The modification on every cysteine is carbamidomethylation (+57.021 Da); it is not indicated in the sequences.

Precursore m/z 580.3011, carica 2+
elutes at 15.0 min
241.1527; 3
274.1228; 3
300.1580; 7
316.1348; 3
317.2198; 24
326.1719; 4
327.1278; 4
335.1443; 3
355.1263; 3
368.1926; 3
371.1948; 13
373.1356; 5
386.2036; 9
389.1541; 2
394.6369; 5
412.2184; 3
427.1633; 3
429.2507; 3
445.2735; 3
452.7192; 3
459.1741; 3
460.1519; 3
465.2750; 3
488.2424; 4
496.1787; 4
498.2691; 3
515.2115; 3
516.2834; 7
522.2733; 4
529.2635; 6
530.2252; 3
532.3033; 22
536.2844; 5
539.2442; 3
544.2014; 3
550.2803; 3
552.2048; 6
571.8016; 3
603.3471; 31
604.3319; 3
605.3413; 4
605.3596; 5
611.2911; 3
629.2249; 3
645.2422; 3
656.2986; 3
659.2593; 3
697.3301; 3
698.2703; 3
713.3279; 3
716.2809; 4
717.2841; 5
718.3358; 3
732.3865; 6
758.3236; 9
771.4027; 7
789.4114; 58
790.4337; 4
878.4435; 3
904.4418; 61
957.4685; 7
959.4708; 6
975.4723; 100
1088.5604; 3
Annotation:
317.2198  y3 +GIK
445.2735  y4 +Q
532.3033  y5 +S
603.3471  y6 +A
732.3865  y7 +E
789.4114  y8 +G
904.4418  y9 +D
452.7192  y9++
975.4723  y10 +A
488.2424  y10++
1088.5604  y11 +I
371.1948  b4
771.4027  y8-H2O
386.2036  y8-H2O++
957.4685  y10-H2O
539.2442  b6-H2O
300.1580  int(IAD)
373.1356  int(ADGE)
Likeliest peptide: AIADGEASQGIK (0.99)
Calculated monoisotopic mass: 1158.5881 Da
Matched intensity: 68%
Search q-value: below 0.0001
Protein's organism: Brucella abortus

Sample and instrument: The sample is from Brucella abortus. Sample details: material: cell lysate; extract: Strep-tag affinity pull-down of MpcA (MagStrep XT beads). The peptides come from proteins digested with trypsin. Spectra were acquired on timsTOF Pro.